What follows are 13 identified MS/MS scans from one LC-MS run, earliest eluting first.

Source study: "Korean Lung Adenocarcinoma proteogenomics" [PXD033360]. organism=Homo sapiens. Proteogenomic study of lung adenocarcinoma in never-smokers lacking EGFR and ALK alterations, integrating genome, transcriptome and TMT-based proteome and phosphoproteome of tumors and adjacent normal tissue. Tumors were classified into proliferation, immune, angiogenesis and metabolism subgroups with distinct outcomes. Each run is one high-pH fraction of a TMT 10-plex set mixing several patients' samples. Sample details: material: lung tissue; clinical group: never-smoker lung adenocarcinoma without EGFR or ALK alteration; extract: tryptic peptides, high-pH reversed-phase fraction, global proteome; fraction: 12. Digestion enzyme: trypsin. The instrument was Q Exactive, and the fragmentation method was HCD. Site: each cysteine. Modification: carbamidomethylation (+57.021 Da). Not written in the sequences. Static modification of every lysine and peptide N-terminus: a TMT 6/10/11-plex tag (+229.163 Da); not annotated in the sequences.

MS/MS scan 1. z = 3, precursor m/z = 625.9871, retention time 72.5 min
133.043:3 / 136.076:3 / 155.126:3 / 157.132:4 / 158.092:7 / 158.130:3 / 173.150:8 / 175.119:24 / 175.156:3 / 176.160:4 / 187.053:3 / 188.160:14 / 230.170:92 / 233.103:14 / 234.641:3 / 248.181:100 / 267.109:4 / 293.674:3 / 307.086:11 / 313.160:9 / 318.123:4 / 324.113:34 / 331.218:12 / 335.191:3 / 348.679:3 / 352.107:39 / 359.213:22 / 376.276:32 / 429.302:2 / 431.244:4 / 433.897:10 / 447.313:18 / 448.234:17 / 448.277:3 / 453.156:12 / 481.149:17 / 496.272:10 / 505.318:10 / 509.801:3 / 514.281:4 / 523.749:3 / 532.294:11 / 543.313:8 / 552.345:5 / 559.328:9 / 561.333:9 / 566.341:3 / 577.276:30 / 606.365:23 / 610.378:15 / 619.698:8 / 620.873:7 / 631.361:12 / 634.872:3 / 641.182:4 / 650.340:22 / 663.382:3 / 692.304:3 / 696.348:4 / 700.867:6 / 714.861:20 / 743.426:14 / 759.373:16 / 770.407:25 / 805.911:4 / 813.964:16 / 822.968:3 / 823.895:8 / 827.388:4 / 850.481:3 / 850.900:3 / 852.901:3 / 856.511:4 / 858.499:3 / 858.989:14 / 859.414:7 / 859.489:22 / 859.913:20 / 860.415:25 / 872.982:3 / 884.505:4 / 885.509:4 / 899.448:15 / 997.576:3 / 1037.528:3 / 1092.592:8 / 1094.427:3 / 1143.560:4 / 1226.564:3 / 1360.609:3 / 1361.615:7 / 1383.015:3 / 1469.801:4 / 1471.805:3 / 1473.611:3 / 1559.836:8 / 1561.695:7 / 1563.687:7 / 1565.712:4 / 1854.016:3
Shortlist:
- EHEAMKDELCR [99%]
Assigned peaks: 230.170 = tag ion | 577.276 = y4 | 175.119 = y1 | 650.340 = b7 2+ | 359.213 = b1 | 714.861 = b8 2+ | 448.234 = y3 | 759.373 = y10 2+ | 331.218 = a1 | 496.272 = b2 | 313.160 = b3 2+ | 158.092 = y1-NH3 | 318.123 = y2-NH3 | 696.348 = b4 | 827.388 = b5 | 348.679 = b4 2+ | 133.043 = immonium C(cam) | 692.304 = y5

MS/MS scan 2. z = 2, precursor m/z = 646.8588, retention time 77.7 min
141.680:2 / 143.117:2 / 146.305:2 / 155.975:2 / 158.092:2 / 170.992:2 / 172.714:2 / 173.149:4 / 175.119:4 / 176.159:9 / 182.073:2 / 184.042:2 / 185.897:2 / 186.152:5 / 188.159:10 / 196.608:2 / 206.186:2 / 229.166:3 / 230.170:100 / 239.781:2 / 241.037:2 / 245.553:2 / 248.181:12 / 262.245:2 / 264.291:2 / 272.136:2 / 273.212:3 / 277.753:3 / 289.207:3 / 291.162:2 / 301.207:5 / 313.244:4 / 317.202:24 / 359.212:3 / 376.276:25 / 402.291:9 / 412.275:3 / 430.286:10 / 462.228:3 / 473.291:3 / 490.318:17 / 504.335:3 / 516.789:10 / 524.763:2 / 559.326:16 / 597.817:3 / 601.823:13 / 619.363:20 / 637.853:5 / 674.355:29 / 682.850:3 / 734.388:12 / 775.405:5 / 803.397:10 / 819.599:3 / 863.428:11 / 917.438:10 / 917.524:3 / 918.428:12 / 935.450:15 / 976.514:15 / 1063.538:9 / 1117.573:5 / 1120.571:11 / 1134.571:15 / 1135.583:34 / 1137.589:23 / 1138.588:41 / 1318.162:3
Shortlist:
- SLEDENK [99%]
Assigned peaks: 230.170 = tag ion | 674.355 = b4 | 376.276 = y1 | 317.202 = b1 | 619.363 = y3 | 490.318 = y2 | 559.326 = b3 | 976.514 = y6 | 734.388 = y4 | 863.428 = y5 | 917.438 = b6 | 430.286 = b2 | 803.397 = b5 | 402.291 = a2 | 637.853 = prec-H2O 2+ | 775.405 = a5 | 289.207 = a1 | 412.275 = b2-H2O | 473.291 = y2-NH3

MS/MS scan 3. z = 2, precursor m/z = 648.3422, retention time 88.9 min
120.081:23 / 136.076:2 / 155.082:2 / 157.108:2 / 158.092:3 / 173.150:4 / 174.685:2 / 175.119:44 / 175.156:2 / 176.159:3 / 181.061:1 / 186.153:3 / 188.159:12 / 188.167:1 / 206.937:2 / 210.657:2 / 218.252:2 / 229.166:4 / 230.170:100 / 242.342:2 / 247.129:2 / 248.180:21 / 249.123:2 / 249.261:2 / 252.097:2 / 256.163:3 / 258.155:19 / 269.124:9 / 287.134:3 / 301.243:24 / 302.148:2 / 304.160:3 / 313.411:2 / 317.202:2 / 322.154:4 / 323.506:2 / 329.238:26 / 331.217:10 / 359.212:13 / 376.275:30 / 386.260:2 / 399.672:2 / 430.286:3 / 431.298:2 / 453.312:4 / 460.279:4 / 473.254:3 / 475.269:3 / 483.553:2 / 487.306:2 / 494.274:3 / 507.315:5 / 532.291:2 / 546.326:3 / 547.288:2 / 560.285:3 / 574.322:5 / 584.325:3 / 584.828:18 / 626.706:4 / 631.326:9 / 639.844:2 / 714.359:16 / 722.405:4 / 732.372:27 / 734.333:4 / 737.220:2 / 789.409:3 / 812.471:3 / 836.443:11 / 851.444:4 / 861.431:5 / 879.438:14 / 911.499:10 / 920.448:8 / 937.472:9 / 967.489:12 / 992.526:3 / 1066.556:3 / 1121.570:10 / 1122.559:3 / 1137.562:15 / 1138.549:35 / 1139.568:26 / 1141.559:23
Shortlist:
- ENSATFIER [99%]
Assigned peaks: 230.170 = tag ion | 175.119 = y1 | 732.372 = b5 | 120.081 = immonium F | 714.359 = b5-H2O | 879.438 = b6 | 359.212 = b1 | 331.217 = a1 | 1121.570 = b8 | 631.326 = b4 | 937.472 = y8 | 920.448 = y8-NH3 | 861.431 = b6-H2O | 851.444 = a6 | 287.134 = y2-NH3 | 560.285 = b3 | 992.526 = b7 | 158.092 = y1-NH3 | 473.254 = b2 | 304.160 = y2 | 532.291 = a3 | 547.288 = y4-NH3 | 157.108 = y1-H2O

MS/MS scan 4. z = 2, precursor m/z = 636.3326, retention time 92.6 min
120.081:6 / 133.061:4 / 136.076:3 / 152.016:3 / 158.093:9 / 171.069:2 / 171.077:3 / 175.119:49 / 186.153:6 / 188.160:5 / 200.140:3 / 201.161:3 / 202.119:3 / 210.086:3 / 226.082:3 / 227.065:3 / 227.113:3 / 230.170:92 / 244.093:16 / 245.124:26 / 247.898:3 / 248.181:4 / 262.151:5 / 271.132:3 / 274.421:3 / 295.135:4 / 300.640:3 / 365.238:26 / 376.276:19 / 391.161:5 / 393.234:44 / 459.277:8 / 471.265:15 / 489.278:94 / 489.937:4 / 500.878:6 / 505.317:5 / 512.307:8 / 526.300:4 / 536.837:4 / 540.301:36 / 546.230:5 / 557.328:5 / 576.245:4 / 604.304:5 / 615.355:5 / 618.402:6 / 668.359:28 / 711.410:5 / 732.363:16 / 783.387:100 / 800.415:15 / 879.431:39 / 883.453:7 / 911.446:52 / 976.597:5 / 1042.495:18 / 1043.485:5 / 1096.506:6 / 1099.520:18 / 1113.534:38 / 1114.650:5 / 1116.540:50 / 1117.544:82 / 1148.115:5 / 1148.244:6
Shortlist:
- YFQDQVSR [99%]
Assigned peaks: 783.387 = b4 | 489.278 = y4 | 230.170 = tag ion | 911.446 = b5 | 175.119 = y1 | 393.234 = b1 | 879.431 = y7 | 540.301 = b2 | 668.359 = b3 | 245.124 = y2-NH3 | 365.238 = a1 | 732.363 = y6 | 244.093 = internal-QD | 471.265 = y4-H2O | 158.093 = y1-NH3 | 512.307 = a2 | 883.453 = a5 | 120.081 = immonium F | 604.304 = y5 | 391.161 = internal-FQD | 262.151 = y2 | 136.076 = immonium Y

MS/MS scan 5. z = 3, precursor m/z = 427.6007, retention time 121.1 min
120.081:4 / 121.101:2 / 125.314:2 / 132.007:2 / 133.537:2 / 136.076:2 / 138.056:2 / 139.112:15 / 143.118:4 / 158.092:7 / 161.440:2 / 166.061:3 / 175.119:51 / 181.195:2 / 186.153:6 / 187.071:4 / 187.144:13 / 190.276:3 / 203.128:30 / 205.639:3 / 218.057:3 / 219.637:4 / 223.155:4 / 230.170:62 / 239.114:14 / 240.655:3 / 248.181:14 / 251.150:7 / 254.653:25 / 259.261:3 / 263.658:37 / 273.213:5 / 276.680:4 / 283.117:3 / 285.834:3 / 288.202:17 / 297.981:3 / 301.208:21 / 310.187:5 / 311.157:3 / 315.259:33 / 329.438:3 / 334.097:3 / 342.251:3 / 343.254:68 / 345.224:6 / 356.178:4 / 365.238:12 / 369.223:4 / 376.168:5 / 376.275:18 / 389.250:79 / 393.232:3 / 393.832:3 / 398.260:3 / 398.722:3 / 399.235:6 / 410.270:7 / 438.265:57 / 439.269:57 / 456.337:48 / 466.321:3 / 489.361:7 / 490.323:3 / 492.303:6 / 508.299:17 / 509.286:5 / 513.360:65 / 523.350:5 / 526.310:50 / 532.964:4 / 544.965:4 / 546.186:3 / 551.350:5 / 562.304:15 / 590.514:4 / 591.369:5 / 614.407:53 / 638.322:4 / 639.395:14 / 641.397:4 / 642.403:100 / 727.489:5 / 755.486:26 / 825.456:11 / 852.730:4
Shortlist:
- LLGELHTLR [99%]
Assigned peaks: 642.403 = b4 | 389.250 = y3 | 343.254 = b1 | 513.360 = b3 | 230.170 = tag ion | 614.407 = a4 | 175.119 = y1 | 526.310 = y4 | 456.337 = b2 | 263.658 = y4 2+ | 315.259 = a1 | 755.486 = b5 | 254.653 = y4-H2O 2+ | 288.202 = y2 | 508.299 = y4-H2O | 639.395 = y5 | 239.114 = internal-HT | 825.456 = y7 | 158.092 = y1-NH3 | 251.150 = internal-LH | 509.286 = y4-NH3 | 727.489 = a5 | 187.071 = internal-GE | 223.155 = internal-LH-CO

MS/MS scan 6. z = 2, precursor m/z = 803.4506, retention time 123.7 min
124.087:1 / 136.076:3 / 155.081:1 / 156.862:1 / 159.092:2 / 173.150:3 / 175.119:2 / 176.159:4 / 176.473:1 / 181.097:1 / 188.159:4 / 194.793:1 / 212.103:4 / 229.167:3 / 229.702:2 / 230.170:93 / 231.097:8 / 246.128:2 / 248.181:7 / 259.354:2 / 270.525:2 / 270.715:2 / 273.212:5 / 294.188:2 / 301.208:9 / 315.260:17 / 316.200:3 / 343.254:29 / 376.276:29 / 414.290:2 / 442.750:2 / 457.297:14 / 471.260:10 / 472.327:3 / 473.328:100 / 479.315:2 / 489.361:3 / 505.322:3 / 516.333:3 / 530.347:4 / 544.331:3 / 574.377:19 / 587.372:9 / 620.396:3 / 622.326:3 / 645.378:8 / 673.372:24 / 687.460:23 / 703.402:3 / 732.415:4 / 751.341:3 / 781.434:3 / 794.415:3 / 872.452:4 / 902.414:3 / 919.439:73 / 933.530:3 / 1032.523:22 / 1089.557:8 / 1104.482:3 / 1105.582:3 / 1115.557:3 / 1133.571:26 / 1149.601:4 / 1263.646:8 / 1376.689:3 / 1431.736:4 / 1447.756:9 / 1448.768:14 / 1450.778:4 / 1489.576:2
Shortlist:
- LNSEMDITPK [99%]
Assigned peaks: 473.328 = y2 | 230.170 = tag ion | 919.439 = b6 | 376.276 = y1 | 343.254 = b1 | 1133.571 = b8 | 673.372 = b4 | 687.460 = y4 | 1032.523 = b7 | 574.377 = y3 | 315.260 = a1 | 457.297 = b2 | 1263.646 = y9 | 645.378 = a4 | 1149.601 = y8 | 544.331 = b3 | 516.333 = a3 | 1115.557 = b8-H2O | 933.530 = y6 | 1105.582 = a8 | 902.414 = b6-NH3

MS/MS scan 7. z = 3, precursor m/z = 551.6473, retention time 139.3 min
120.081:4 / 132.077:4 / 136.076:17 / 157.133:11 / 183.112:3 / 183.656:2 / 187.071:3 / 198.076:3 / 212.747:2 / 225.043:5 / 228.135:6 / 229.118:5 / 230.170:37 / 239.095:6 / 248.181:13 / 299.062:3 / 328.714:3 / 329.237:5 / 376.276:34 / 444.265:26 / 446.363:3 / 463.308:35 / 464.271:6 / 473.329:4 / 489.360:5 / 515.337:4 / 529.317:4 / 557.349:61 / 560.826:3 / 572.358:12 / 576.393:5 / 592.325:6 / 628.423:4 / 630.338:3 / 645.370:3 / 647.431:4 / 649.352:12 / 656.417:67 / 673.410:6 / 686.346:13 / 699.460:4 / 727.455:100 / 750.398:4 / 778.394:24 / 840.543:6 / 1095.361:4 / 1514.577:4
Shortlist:
- SFQGEIDALSK [99%]
Assigned peaks: 230.170 = tag ion | 463.308 = y2 | 376.276 = y1 | 778.394 = b5 | 649.352 = b4 | 464.271 = b2 | 592.325 = b3 | 576.393 = y3 | 120.081 = immonium F | 750.398 = a5 | 647.431 = y4

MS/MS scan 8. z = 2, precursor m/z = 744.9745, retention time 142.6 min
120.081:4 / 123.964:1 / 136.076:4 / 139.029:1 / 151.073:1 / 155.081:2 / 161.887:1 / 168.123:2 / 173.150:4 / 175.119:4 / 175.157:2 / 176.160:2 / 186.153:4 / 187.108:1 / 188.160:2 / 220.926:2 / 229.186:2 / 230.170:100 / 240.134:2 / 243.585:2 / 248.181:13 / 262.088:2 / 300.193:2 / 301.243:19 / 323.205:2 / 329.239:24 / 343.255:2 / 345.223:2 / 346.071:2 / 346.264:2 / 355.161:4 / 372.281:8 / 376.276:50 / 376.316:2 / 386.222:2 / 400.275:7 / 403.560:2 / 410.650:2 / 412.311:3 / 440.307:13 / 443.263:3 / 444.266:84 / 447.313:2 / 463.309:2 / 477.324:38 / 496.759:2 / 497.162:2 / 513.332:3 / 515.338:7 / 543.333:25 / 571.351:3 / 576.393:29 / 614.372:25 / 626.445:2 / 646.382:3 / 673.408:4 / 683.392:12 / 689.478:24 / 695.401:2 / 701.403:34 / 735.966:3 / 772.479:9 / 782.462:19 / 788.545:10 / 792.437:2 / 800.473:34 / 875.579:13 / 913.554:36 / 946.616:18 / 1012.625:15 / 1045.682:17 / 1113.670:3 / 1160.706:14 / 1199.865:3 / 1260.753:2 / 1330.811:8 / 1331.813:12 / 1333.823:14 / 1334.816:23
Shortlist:
- VDVASVIVTK [99%]
Assigned peaks: 230.170 = tag ion | 444.266 = b2 | 376.276 = y1 | 477.324 = y2 | 913.554 = b7 | 701.403 = b5 | 800.473 = b6 | 576.393 = y3 | 543.333 = b3 | 614.372 = b4 | 329.239 = b1 | 689.478 = y4 | 301.243 = a1 | 782.462 = b6-H2O | 946.616 = y7 | 1045.682 = y8 | 1012.625 = b8 | 1160.706 = y9 | 875.579 = y6 | 683.392 = b5-H2O | 788.545 = y5 | 772.479 = a6 | 515.338 = a3 | 673.408 = a5 | 735.966 = prec-H2O 2+ | 1113.670 = b9 | 300.193 = internal-SVI | 187.108 = internal-SV

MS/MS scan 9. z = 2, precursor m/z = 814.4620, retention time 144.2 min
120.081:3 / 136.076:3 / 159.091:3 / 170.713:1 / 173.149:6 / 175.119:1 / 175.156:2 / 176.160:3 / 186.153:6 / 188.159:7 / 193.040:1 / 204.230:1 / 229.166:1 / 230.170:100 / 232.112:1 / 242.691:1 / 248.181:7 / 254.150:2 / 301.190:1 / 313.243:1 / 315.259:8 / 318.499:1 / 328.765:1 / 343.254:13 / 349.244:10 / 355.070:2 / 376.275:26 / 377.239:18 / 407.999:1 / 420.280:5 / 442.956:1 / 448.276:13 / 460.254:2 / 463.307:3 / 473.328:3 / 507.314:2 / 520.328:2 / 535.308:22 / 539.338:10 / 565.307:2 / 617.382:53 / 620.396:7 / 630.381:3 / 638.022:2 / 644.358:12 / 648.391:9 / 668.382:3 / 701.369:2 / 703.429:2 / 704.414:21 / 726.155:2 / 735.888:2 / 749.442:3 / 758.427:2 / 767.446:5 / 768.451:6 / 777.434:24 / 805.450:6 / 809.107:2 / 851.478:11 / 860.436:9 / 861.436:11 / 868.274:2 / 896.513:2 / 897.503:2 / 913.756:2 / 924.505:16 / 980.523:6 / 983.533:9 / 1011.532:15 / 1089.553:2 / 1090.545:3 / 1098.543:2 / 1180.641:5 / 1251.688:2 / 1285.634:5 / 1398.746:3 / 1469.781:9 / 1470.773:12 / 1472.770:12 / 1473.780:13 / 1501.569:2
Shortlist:
- FASLEFSPGSK [99%]
Assigned peaks: 230.170 = tag ion | 617.382 = y4 | 376.275 = y1 | 777.434 = b5 | 535.308 = b3 | 704.414 = y5 | 377.239 = b1 | 924.505 = b6 | 1011.532 = b7 | 448.276 = b2 | 851.478 = y6 | 349.244 = a1 | 983.533 = a7 | 648.391 = b4 | 620.396 = a4 | 980.523 = y7 | 805.450 = prec-H2O 2+ | 420.280 = a2 | 1180.641 = y9 | 463.307 = y2 | 749.442 = a5 | 120.081 = immonium F | 630.381 = b4-H2O | 520.328 = y3 | 1251.688 = y10 | 507.314 = a3 | 896.513 = a6

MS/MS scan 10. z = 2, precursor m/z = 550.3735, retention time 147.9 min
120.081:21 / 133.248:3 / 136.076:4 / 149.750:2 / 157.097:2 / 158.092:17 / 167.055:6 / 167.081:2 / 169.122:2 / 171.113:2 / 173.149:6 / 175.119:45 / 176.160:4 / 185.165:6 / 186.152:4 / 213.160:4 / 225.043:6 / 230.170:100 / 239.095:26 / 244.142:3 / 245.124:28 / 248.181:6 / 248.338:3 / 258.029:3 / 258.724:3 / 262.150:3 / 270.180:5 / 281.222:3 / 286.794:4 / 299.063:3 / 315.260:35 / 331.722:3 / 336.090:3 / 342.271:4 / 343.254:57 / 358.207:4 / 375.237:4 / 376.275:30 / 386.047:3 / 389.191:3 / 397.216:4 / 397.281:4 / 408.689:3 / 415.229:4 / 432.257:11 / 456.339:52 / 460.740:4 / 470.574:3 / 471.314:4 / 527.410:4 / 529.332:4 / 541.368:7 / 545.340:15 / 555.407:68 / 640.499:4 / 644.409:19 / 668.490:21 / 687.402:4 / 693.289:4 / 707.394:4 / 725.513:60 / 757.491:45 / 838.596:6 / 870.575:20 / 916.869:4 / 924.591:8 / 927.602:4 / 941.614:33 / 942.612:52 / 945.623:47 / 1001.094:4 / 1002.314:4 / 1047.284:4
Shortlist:
- ILVIGLSR [99%]
Assigned peaks: 230.170 = tag ion | 555.407 = b3 | 725.513 = b5 | 343.254 = b1 | 456.339 = b2 | 175.119 = y1 | 757.491 = y7 | 315.260 = a1 | 245.124 = y2-NH3 | 668.490 = b4 | 644.409 = y6 | 158.092 = y1-NH3 | 545.340 = y5 | 432.257 = y4 | 541.368 = prec-H2O 2+ | 185.165 = internal-LV-CO | 838.596 = b6 | 270.180 = internal-VIG | 527.410 = a3 | 358.207 = y3-NH3 | 415.229 = y4-NH3 | 640.499 = a4 | 213.160 = internal-LV | 375.237 = y3 | 262.150 = y2 | 244.142 = y2-H2O | 171.113 = internal-IG

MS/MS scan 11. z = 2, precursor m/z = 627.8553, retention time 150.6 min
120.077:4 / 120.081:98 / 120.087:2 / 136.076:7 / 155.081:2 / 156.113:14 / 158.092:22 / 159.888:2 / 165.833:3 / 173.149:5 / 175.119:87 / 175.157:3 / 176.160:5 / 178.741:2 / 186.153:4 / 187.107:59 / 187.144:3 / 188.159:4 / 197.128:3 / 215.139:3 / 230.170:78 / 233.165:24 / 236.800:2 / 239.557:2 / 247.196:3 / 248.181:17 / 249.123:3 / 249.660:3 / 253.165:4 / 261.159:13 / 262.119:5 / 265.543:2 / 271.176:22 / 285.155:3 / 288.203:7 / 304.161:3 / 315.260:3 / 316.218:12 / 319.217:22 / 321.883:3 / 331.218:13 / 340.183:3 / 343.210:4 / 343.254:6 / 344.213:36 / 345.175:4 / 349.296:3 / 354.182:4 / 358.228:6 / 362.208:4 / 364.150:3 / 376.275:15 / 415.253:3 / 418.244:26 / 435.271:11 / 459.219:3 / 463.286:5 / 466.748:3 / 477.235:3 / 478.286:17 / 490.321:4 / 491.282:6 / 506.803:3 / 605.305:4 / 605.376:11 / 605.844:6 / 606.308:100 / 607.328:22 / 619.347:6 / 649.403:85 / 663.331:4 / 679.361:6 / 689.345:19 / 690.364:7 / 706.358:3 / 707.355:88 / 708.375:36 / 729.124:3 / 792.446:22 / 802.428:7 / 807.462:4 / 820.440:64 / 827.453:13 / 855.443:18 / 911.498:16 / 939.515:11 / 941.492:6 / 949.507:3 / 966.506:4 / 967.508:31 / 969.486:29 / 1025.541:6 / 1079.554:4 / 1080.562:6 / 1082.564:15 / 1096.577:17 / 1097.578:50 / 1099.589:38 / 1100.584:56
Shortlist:
- NFDTIFLR [99%]
Assigned peaks: 606.308 = b3 | 120.081 = immonium F | 707.355 = b4 | 175.119 = y1 | 649.403 = y5 | 230.170 = tag ion | 820.440 = b5 | 344.213 = b1 | 967.508 = b6 | 418.244 = y3-NH3 | 233.165 = internal-IF-CO | 792.446 = a5 | 271.176 = y2-NH3 | 158.092 = y1-NH3 | 689.345 = b4-H2O | 911.498 = y7 | 261.159 = internal-IF | 316.218 = a1 | 435.271 = y3 | 939.515 = a6 | 288.203 = y2 | 802.428 = b5-H2O | 491.282 = b2 | 619.347 = prec-NH3 2+ | 679.361 = a4 | 463.286 = a2 | 362.208 = internal-TIF | 197.128 = internal-TI-H2O | 215.139 = internal-TI | 364.150 = internal-FDT | 477.235 = internal-FDTI | 187.144 = internal-TI-CO

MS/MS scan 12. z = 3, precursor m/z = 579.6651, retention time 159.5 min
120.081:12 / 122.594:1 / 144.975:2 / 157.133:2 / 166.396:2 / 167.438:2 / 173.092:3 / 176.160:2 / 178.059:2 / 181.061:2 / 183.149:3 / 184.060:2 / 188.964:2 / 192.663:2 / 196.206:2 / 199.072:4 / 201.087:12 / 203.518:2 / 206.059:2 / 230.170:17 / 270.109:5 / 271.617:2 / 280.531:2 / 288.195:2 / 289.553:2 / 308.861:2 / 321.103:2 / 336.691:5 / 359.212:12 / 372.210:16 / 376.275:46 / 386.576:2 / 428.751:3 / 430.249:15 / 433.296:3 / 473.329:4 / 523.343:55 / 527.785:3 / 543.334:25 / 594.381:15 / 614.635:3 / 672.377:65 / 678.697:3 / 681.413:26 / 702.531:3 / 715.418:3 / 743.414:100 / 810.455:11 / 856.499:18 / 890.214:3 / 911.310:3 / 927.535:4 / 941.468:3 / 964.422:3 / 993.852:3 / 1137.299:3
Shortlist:
- EAIEAIAESAFK [99%]
Assigned peaks: 743.414 = b5 | 672.377 = b4 | 523.343 = y2 | 376.275 = y1 | 681.413 = y4 | 543.334 = b3 | 856.499 = b6 | 230.170 = tag ion | 594.381 = y3 | 430.249 = b2 | 359.212 = b1 | 201.087 = internal-EA | 120.081 = immonium F | 810.455 = y5 | 927.535 = b7 | 715.418 = a5 | 173.092 = internal-EA-CO

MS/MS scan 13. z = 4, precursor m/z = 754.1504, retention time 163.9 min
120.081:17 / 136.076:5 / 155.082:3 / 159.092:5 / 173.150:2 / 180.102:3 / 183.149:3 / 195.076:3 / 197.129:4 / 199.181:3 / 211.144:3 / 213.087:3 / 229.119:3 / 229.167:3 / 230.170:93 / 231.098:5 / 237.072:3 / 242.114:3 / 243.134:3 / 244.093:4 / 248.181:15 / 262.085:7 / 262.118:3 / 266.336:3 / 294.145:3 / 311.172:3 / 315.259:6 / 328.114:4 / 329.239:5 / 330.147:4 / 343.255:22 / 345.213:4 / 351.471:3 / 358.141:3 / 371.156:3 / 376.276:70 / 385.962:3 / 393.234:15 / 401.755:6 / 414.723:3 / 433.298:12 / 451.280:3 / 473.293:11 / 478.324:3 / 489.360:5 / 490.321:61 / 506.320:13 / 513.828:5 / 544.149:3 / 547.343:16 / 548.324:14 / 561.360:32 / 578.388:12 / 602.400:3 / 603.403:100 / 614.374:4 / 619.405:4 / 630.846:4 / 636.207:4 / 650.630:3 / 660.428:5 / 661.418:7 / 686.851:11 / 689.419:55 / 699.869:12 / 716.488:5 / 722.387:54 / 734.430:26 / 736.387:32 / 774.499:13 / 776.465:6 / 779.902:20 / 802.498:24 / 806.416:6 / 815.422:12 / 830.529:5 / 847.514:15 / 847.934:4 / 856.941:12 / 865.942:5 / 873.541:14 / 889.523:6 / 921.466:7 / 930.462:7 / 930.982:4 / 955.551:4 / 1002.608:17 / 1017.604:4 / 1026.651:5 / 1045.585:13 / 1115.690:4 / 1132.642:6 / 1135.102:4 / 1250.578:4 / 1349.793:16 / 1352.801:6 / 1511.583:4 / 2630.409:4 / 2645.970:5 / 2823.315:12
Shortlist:
- LFAQLAGDDM[Oxidation]EVSATELM[Oxidation]NILNK [90%]
Assigned peaks: 603.403 = y3 | 230.170 = tag ion | 376.276 = y1 | 490.321 = b2 | 689.419 = b4 | 561.360 = b3 | 802.498 = b5 | 343.255 = b1 | 120.081 = immonium F | 873.541 = b6 | 1045.585 = b8 | 473.293 = y2-NH3 | 315.259 = a1 | 830.529 = y5 | 1026.651 = y7-CH4SO | 716.488 = y4 | 244.093 = internal-AGD